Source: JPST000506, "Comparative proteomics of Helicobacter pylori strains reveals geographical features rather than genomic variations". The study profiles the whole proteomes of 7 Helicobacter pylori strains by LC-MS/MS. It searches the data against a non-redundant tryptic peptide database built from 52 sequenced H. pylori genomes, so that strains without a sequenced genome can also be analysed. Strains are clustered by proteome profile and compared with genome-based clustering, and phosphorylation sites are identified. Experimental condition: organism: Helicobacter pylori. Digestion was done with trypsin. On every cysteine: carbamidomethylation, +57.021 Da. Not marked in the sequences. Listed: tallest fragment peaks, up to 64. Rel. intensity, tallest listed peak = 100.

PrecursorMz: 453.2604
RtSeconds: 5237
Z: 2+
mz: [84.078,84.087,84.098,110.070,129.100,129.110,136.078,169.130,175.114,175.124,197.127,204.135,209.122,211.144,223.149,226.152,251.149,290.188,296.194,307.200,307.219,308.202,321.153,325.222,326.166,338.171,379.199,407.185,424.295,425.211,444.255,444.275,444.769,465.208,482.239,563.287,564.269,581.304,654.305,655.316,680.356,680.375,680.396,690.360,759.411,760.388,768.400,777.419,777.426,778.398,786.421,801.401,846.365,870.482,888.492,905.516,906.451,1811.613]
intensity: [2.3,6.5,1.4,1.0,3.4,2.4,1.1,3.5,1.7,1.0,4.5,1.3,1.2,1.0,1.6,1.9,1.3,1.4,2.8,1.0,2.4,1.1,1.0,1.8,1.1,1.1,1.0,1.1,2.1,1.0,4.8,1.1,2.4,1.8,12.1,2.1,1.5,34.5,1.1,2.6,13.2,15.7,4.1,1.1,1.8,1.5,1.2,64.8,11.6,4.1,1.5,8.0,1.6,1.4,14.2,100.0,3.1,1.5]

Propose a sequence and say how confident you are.
KPVVGSYR
Probability correct: 0.99
Also possible: none found

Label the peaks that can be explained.
136.078	imm. Y
204.135	b4-NH3++
226.152	b2
307.219	b3-H2O
308.202	b3-NH3
321.153	y2-NH3
325.222	b3
424.295	b4
425.211	y3
444.255	precursor-H2O++
465.208	y4-NH3
482.239	y4
563.287	y5-H2O
564.269	y5-NH3
581.304	y5
680.375	y6
759.411	y7-H2O
760.388	y7-NH3
777.426	y7
905.516	precursor